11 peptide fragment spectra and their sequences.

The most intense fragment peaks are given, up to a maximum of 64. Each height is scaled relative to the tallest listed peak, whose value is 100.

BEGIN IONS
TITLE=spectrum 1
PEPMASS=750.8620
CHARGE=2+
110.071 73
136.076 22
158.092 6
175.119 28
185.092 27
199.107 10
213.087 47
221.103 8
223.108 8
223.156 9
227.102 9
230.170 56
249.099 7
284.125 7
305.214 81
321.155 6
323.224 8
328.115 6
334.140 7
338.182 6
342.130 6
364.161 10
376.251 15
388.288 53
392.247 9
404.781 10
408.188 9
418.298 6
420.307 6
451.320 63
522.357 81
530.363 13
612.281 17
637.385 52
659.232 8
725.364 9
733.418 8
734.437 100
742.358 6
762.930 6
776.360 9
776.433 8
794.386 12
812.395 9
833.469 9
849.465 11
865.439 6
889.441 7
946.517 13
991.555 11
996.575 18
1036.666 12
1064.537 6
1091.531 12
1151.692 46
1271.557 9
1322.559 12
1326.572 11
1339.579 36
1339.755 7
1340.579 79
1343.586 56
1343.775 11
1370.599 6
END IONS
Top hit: [+304.2071]-SC[+45.9877]AISYTSYR
Confidence: 90%
Measured neutral mass: 1499.709 Da
Peak identities:
  136.076 imm Y
  158.092 y1-NH3+
  175.119 y1+
  305.214 whole tag
  321.155 y2-NH3+
  338.182 y2+
  392.247 b1+
  408.188 y3-NH3+
  612.281 b3+
  725.364 b4+
  776.360 y6+
  794.386 b5-H2O+
  812.395 b5+
  889.441 y7+

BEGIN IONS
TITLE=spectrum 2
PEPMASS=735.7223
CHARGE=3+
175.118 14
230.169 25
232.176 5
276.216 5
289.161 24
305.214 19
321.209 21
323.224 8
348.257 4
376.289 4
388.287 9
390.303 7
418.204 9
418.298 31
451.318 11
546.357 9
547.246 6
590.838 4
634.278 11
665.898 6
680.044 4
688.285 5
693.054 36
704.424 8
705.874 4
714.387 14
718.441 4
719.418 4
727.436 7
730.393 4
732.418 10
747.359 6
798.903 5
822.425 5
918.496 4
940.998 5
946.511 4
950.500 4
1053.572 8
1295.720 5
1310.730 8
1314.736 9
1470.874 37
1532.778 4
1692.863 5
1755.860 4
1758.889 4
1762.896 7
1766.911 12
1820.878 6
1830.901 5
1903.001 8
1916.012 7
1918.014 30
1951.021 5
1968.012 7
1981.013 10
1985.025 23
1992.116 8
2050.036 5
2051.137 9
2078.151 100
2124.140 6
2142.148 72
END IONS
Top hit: (tmtpro)-LQGEM(ox)M(ox)K(tmtpro)LSEENR
Confidence: 99%
Modified residues: a TMTpro tag on the N-terminus, oxidation on M5, oxidation on M6 and a TMTpro tag on K7; Monoisotopic mass: 2204.1426 Da; Explained intensity: 22%; Measured neutral mass: 2204.145 Da
Peak identities:
  175.118 y1+
  289.161 y2+
  305.214 whole tag
  390.303 a1+
  418.204 y3+
  418.298 b1+
  546.357 b2+
  547.246 y4+
  634.278 y5+
  704.424 a4+
  714.387 precursor-CH4SO+++
  732.418 b4+
  747.359 y6+

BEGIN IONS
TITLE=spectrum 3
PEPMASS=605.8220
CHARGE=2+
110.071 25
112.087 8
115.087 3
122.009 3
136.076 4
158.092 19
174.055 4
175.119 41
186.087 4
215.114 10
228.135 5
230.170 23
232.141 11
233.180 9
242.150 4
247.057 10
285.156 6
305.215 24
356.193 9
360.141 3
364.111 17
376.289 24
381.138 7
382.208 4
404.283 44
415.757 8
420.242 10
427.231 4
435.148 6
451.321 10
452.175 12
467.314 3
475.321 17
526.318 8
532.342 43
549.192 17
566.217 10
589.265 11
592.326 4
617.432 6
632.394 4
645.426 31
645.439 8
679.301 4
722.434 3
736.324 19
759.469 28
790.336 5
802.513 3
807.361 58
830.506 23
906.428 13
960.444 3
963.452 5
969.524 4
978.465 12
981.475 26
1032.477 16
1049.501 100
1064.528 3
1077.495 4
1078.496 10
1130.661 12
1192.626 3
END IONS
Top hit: [+304.2071]-VAGINAC[+45.9877]GR
Confidence: 90%
Measured neutral mass: 1209.629 Da
Peak identities:
  112.087 imm R-NH3
  158.092 y1-NH3+
  175.119 y1+
  186.087 NA internal
  215.114 y2-NH3+
  228.135 IN internal
  232.141 y2+
  242.150 AGI internal
  285.156 GIN internal
  305.215 whole tag
  356.193 AGIN internal
  364.111 y3-NH3+
  376.289 a1+
  381.138 y3+
  404.283 b1+
  435.148 y4-NH3+
  452.175 y4+
  475.321 b2+
  532.342 b3+
  549.192 y5-NH3+
  566.217 y5+
  617.432 a4+
  645.426 b4+
  679.301 y6+
  736.324 y7+
  759.469 b5+
  790.336 y8-NH3+
  802.513 a6+
  807.361 y8+
  830.506 b6+

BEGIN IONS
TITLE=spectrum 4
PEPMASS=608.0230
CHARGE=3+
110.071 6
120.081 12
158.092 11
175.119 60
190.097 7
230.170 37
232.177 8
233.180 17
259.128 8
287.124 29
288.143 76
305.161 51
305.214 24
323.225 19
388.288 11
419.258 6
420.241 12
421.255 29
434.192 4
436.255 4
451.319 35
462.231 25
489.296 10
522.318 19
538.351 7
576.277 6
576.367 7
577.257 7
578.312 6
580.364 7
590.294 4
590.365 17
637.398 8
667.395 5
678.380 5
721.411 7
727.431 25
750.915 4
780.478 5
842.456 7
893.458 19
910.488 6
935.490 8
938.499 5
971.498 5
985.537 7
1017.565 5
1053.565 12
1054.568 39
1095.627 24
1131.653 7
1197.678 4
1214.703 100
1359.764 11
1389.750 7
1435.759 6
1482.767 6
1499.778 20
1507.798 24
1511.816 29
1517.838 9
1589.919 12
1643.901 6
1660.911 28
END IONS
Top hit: (tmtpro)-NK(tmtpro)EDFEK(tmtpro)
Confidence: 90%
Modified residues: a TMTpro tag on the N-terminus, a TMTpro tag on K2 and a TMTpro tag on K7; Monoisotopic mass: 1821.0454 Da; Explained intensity: 14%; Measured neutral mass: 1821.047 Da
Peak identities:
  120.081 imm F
  305.214 whole tag
  419.258 b1+
  451.319 y1+
  580.364 y2+
  727.431 y3+
  842.456 y4+
  971.498 y5+
  1095.627 b4+

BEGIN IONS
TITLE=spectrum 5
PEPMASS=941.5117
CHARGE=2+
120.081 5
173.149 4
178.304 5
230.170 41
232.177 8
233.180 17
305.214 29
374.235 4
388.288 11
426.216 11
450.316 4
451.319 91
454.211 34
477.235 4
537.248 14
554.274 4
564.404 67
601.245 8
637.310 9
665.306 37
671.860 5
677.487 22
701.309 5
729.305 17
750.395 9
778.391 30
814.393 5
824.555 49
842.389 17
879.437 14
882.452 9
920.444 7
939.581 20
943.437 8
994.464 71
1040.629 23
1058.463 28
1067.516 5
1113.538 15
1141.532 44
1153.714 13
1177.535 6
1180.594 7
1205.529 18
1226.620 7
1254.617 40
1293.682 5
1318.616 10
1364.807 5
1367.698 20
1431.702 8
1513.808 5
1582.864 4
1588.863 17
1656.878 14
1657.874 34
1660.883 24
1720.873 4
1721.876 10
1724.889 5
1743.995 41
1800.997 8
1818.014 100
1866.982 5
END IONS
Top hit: [+304.2071]-C[+45.9877]M[+15.9949]QLTDFILK[+304.2071]
Confidence: 90%
Measured neutral mass: 1881.009 Da
Peak identities:
  120.081 imm F
  305.214 whole tag
  426.216 a1+
  451.319 y1+
  454.211 b1+
  477.235 LTDF internal
  537.248 b2-CH4SO+
  564.404 y2+
  601.245 b2+
  665.306 b3-CH4SO+
  677.487 y3+
  701.309 a3+
  729.305 b3+
  778.391 b4-CH4SO+
  814.393 a4+
  824.555 y4+
  842.389 b4+
  879.437 b5-CH4SO+
  939.581 y5+
  943.437 b5+
  994.464 b6-CH4SO+
  1040.629 y6+
  1058.463 b6+
  1141.532 b7-CH4SO+
  1153.714 y7+
  1177.535 a7+
  1205.529 b7+
  1254.617 b8-CH4SO+
  1318.616 b8+
  1364.807 y9-CH4SO+
  1367.698 b9-CH4SO+
  1431.702 b9+

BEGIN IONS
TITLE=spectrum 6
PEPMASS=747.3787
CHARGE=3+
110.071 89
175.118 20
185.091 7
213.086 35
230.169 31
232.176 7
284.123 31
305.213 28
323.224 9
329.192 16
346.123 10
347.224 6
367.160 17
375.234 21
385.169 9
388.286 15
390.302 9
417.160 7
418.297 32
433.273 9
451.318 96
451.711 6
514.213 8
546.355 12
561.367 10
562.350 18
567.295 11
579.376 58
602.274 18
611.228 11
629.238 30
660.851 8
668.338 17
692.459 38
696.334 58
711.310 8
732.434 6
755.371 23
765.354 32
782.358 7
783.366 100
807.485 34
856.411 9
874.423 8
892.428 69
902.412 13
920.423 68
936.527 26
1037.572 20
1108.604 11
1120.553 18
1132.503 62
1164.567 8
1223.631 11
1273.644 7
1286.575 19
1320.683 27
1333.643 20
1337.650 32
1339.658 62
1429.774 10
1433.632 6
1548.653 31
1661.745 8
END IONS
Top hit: [+304.2071]-LC[+45.9877]ESHPDATEDLQK[+304.2071]
Confidence: 90%
Measured neutral mass: 2239.114 Da
Peak identities:
  110.071 imm H
  185.091 PD-CO internal
  213.086 PD internal
  284.123 PDA internal
  305.213 whole tag
  346.123 TED internal
  385.169 PDAT internal
  390.302 a1+
  417.160 DATE internal
  418.297 b1+
  451.318 y1+
  451.711 b5-H2O++
  514.213 PDATE internal
  561.367 y2-H2O+
  562.350 y2-NH3+
  567.295 b2+
  579.376 y2+
  602.274 b8++
  629.238 PDATED internal
  660.851 y9++
  668.338 a3+
  692.459 y3+
  696.334 b3+
  755.371 a4+
  765.354 b4-H2O+
  783.366 b4+
  807.485 y4+
  892.428 a5+
  902.412 b5-H2O+
  920.423 b5+
  936.527 y5+
  1037.572 y6+
  1108.604 y7+
  1120.553 precursor++
  1132.503 b7+
  1223.631 y8+
  1286.575 b9-H2O+
  1320.683 y9+
  1433.632 b10+
  1548.653 b11+
  1661.745 b12+

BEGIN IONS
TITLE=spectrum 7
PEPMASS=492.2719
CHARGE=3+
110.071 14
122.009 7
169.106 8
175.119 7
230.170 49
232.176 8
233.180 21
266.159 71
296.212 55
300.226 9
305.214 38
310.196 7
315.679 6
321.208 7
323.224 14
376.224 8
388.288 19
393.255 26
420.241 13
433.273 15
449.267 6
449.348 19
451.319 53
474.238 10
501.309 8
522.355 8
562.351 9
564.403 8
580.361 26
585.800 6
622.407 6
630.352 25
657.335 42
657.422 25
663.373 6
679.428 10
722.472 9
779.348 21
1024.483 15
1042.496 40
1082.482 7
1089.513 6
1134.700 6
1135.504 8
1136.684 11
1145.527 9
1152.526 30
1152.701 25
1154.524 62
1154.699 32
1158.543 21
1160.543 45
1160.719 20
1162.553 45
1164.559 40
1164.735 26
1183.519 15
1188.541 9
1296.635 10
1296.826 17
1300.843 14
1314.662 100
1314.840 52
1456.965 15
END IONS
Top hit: [+304.2071]-GREC[+45.9877]VEK[+304.2071]
Confidence: 90%
Measured neutral mass: 1473.794 Da
Peak identities:
  305.214 whole tag
  315.679 b3-NH3++
  451.319 y1+
  501.309 b2-NH3+
  562.351 y2-H2O+
  580.361 y2+
  630.352 b3-NH3+
  679.428 y3+
  779.348 b4-NH3+
  1024.483 b6+

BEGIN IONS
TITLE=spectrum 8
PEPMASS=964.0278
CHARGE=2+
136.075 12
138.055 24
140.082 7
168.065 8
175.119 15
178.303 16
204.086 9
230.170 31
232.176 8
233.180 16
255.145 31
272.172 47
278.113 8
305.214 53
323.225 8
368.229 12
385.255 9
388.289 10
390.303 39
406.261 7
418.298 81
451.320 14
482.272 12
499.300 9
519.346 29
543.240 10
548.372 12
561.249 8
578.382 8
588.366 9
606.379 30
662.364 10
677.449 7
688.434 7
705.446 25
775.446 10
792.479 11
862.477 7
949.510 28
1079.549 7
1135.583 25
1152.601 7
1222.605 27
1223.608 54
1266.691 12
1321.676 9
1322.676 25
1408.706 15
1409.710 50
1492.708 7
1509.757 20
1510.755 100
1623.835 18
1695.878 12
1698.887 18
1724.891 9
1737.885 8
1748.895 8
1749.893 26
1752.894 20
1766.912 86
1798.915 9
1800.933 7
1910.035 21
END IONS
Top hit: (tmtpro)-LTSVSGESSLYNLPR
Confidence: 99%
Modified residues: a TMTpro tag on the N-terminus; Monoisotopic mass: 1926.0383 Da; Explained intensity: 47%; Measured neutral mass: 1926.041 Da
Peak identities:
  136.075 imm Y
  175.119 y1+
  255.145 y2-NH3+
  272.172 y2+
  278.113 YN internal
  305.214 whole tag
  368.229 y3-NH3+
  385.255 y3+
  390.303 a1+
  418.298 b1+
  482.272 y4-NH3+
  499.300 y4+
  519.346 b2+
  578.382 a3+
  588.366 b3-H2O+
  606.379 b3+
  662.364 y5+
  677.449 a4+
  705.446 b4+
  775.446 y6+
  792.479 b5+
  862.477 y7+
  949.510 y8+
  1135.583 y10+
  1152.601 b9+
  1222.605 y11+
  1321.676 y12+
  1408.706 y13+
  1509.757 y14+

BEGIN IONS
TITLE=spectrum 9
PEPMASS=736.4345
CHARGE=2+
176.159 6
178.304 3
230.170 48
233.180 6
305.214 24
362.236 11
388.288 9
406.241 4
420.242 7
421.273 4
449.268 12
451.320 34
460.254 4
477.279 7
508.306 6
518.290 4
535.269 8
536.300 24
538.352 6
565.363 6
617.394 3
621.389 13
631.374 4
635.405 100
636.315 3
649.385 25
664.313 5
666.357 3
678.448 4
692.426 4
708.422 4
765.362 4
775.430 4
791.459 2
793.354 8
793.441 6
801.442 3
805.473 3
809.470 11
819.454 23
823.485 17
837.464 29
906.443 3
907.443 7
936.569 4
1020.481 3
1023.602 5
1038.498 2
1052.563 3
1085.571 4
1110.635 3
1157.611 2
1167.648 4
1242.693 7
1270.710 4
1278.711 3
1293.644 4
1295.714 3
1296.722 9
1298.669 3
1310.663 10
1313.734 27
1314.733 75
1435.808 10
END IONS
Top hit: (tmtpro)-GSSLSTPSK(tmtpro)
Confidence: 99%
Modified residues: a TMTpro tag on the N-terminus and a TMTpro tag on K9; Monoisotopic mass: 1470.8539 Da; Explained intensity: 52%; Measured neutral mass: 1470.854 Da
Peak identities:
  305.214 whole tag
  362.236 b1+
  421.273 a2+
  449.268 b2+
  451.320 y1+
  508.306 a3+
  518.290 b3-H2O+
  536.300 b3+
  538.352 y2+
  617.394 y3-H2O+
  621.389 a4+
  631.374 b4-H2O+
  635.405 y3+
  649.385 b4+
  805.473 y5-H2O+
  809.470 a6+
  819.454 b6-H2O+
  823.485 y5+
  837.464 b6+
  936.569 y6+
  1023.602 y7+
  1110.635 y8+

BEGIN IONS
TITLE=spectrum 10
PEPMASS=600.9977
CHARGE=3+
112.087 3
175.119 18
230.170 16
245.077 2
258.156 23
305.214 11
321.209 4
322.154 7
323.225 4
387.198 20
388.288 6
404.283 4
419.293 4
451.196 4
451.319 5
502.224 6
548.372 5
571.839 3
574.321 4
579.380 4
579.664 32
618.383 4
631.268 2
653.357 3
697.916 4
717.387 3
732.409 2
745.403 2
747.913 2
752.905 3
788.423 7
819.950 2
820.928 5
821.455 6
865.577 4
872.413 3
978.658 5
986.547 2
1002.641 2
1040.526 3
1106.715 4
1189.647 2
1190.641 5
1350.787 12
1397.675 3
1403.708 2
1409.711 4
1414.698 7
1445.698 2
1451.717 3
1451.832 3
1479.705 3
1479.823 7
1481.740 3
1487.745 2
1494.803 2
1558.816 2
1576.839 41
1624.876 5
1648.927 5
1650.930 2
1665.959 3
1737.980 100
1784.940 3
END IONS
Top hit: (tmtpro)-QK(tmtpro)LQEDEM(ox)R
Confidence: 90%
Modified residues: a TMTpro tag on the N-terminus, a TMTpro tag on K2 and oxidation on M8; Monoisotopic mass: 1799.9697 Da; Explained intensity: 35%; Measured neutral mass: 1799.971 Da
Peak identities:
  112.087 imm R-NH3
  175.119 y1+
  258.156 y2-CH4SO+
  305.214 whole tag
  322.154 y2+
  387.198 y3-CH4SO+
  451.196 y3+
  502.224 y4-CH4SO+
  579.664 precursor-CH4SO+++
  618.383 b5++
  631.268 y5-CH4SO+
  865.577 b2+
  872.413 y7-CH4SO+
  978.658 b3+
  1106.715 b4+
  1350.787 b6+
  1451.832 a7+
  1479.823 b7+

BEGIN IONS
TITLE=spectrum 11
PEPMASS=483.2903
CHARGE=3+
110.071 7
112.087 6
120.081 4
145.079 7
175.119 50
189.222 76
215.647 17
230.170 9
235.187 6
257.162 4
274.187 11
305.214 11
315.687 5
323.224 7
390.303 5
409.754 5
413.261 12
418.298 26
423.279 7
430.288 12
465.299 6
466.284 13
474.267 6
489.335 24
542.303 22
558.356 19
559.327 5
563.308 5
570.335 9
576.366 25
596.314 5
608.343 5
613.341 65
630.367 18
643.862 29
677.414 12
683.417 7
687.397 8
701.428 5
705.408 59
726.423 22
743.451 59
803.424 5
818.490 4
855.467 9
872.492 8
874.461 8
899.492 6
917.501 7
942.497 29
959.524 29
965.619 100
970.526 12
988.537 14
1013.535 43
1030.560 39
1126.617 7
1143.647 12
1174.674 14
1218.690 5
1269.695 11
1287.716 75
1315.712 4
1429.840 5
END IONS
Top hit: (tmtpro)-LASEIAERVR
Confidence: 99%
Modified residues: a TMTpro tag on the N-terminus; Monoisotopic mass: 1446.8479 Da; Explained intensity: 58%; Measured neutral mass: 1446.849 Da
Peak identities:
  112.087 imm R-NH3
  175.119 y1+
  215.647 y3++
  257.162 y2-NH3+
  274.187 y2+
  305.214 whole tag
  315.687 y5++
  390.303 a1+
  413.261 y3-NH3+
  418.298 b1+
  430.288 y3+
  489.335 b2+
  542.303 y4-NH3+
  558.356 b3-H2O+
  559.327 y4+
  576.366 b3+
  613.341 y5-NH3+
  630.367 y5+
  677.414 a4+
  687.397 b4-H2O+
  705.408 b4+
  726.423 y6-NH3+
  743.451 y6+
  818.490 b5+
  855.467 y7-NH3+
  872.492 y7+
  942.497 y8-NH3+
  959.524 y8+
  1013.535 y9-NH3+
  1030.560 y9+
  1174.674 b8+

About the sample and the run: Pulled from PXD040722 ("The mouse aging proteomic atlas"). Source species: Mus musculus. Peptides were generated by digestion with trypsin. Instrument for these spectra: Orbitrap Fusion Lumos.